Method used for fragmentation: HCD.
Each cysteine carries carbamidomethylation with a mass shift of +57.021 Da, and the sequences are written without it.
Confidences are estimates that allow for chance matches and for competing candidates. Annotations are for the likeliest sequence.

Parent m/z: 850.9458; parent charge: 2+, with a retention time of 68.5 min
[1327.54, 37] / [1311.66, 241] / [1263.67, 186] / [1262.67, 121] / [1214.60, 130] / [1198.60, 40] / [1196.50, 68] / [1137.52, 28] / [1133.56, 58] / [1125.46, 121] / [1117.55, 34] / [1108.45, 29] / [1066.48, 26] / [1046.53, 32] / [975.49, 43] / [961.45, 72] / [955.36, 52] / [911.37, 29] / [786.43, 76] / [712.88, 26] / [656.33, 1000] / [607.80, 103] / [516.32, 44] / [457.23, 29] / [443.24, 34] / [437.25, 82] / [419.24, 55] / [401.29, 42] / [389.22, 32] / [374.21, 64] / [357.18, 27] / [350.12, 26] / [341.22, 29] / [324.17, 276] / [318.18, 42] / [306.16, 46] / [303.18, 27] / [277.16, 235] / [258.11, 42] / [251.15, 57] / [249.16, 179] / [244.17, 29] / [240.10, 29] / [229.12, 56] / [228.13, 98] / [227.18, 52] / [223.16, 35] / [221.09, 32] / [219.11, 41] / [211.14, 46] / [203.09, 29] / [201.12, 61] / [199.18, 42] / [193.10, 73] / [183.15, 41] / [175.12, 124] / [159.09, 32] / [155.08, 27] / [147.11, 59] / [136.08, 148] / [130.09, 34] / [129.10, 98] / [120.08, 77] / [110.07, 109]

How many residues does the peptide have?
14 residues long.

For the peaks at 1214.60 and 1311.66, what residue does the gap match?
Spacing 97.06 -> proline (P), residue mass 97.05.

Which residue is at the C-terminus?
The residue is arginine (R).

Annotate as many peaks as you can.
175.12 (y(1) +R); 401.29 (y(3) +LL); 516.32 (y(4) +D); 1117.55 (y(9)); 1214.60 (y(10) +P); 607.80 (y(10)^2+); 1311.66 (y(11) +P); 656.33 (y(11)^2+); 712.88 (y(12)^2+ +L); 277.16 (b(2) +LY); 249.16 (a(2)); 183.15 (int(LP-CO)); 199.18 (int(LL-CO)); 201.12 (int(DL-CO)); 211.14 (int(LP)); 227.18 (int(LL)); 229.12 (int(DL)); 240.10 (int(EQ-H2O)); 258.11 (int(EQ)); 374.21 (int(YLP)); 457.23 (int(DDLL)); 136.08 (immonium Y)

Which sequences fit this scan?
LYLPPEQQTDDLLR (very high)

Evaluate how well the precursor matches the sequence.
The expected m/z is 850.9463, making the error -0.6 ppm.

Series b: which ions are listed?
b2.